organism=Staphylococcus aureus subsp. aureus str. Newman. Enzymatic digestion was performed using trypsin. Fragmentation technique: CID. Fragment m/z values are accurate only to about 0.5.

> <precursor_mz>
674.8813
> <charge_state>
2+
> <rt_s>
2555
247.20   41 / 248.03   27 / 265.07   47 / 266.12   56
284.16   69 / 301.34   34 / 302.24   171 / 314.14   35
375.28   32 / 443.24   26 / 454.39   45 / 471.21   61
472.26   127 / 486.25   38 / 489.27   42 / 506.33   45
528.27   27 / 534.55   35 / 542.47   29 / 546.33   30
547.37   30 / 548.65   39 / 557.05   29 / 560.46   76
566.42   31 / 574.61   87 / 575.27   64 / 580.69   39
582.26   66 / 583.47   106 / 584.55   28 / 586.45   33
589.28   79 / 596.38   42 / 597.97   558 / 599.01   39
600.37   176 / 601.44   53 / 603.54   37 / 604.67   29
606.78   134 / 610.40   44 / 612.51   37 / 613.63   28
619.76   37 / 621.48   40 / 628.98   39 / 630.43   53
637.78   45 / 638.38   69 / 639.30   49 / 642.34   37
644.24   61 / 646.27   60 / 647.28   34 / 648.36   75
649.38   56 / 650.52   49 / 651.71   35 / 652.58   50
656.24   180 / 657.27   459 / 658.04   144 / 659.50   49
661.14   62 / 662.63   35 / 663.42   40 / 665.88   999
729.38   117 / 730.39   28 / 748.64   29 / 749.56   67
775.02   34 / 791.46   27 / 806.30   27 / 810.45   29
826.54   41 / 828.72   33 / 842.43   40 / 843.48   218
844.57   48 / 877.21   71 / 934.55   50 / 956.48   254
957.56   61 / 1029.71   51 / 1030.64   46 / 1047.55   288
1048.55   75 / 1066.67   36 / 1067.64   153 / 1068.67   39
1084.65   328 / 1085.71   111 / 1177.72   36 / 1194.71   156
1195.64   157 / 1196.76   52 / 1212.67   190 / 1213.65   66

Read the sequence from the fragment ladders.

In neutral form, the 2+ precursor at m/z 674.8813 has a mass of 1347.748 Da.

The y series is read from the C-terminus and starts from water plus a proton (19.018):
y2 302.24: +283.22 = a gap, perhaps P + W
y4 472.26: +170.02 = a gap, perhaps A + V, or G + L/I
y5 600.37: +128.11 = K/Q
y6 729.38: +129.01 = E
y7 843.48: +114.10 = N
y8 956.48: +113.00 = L/I
y9 1084.65: +128.17 = K/Q
y10 1212.67: +128.02 = K/Q
What remains between the final y ion and the whole peptide (MH+)? 136.09 = a stretch that the mass alone does not identify

b series, read from the N-terminus, beginning at a proton (1.007):
b(n) 506.33: +505.32 = a stretch that the mass alone does not identify
b(n) 749.56: +243.23 = a gap, perhaps D + K/Q, or E + N, or G + W, or R + S
b(n) 934.55: +184.99 = a gap, perhaps A + N, or G + K/Q
b(n) 1047.55: +113.00 = L/I
b(n) 1194.71: +147.16 = F
Subtract the last b ion from the whole peptide (MH+, less water): 136.03 = a stretch that the mass alone does not identify

Between the cleavages of b 934.55 and y 472.26, by the precursor mass: 57.05 = G

These singly charged ions give only part of the sequence: <136.09>(K/Q)(K/Q)LNE(K/Q)GLF<136.03>. Mass does not tell L from I, so L stands for either.

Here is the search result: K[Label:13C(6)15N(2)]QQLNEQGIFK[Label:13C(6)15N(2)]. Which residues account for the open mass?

The gap of 136.09 is K[Label:13C(6)15N(2)], calculated 136.109.
The gap of 136.03 is K[Label:13C(6)15N(2)], calculated 136.109.
Its calculated mass is 1347.748 Da, and the precursor gives 1347.748.

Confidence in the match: near certain
Assignments:
665.88: precursor-H2O++
597.97: b10++ or y10-H2O++
1084.65: y9
1047.55: b9
956.48: y8
843.48: y7
1212.67: y10
600.37: y5
302.24: y2
1195.64: y10-NH3
1194.71: b10
1067.64: y9-NH3
606.78: y10++
472.26: y4
729.38: y6
1085.71: y9 M+1
1048.55: b9 M+1
284.16: y2-H2O
749.56: b6
1213.65: y10 M+1
957.56: y8 M+1
601.44: y5 M+1
1196.76: y10-NH3 M+1
934.55: b8
844.57: y7 M+1
506.33: b4
489.27: b4-NH3
247.20: b2-H2O
1068.67: y9-NH3 M+1
1066.67: y9-H2O
1177.72: b10-NH3
375.28: b3-H2O
730.39: y6 M+1